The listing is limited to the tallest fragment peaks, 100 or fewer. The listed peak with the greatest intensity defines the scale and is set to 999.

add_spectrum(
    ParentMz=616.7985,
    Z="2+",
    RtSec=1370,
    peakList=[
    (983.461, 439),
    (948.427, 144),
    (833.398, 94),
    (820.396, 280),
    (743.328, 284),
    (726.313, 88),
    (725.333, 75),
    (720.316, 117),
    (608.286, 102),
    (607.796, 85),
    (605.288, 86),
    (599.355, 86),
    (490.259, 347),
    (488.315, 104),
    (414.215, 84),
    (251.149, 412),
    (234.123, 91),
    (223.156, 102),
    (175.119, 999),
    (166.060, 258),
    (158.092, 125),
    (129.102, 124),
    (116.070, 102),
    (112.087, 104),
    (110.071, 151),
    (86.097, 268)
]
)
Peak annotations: 175.119: y1+ +R; 490.259: y4+ +LSD; 605.288: y5+ +D; 720.316: y6+ +D; 833.398: y7+ +L; 948.427: y8+ +D; 743.328: b6+; 158.092: y1-NH3+; 607.796: precursor-H2O++; 608.286: precursor-NH3++; 86.097: immonium L/I; 112.087: immonium R-NH3
Top candidate: QRDLDDLSDR (0.99)
Theoretical neutral mass: 1231.5793 Da
Precursor mass error: +2.6 ppm
Explained intensity: 53%
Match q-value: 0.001
Residues whose order the peaks leave open: Q1-R2, L7-D9

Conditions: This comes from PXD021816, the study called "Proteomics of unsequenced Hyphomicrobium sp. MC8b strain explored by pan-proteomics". This one is from Hyphomicrobium sp. MC8b. Conditions of this sample: strain: MC8b; material: cells; medium: mineral minimal medium; time: exponential phase; genome: PRJEB40967. Protease used: trypsin. Spectra from Q Exactive HF.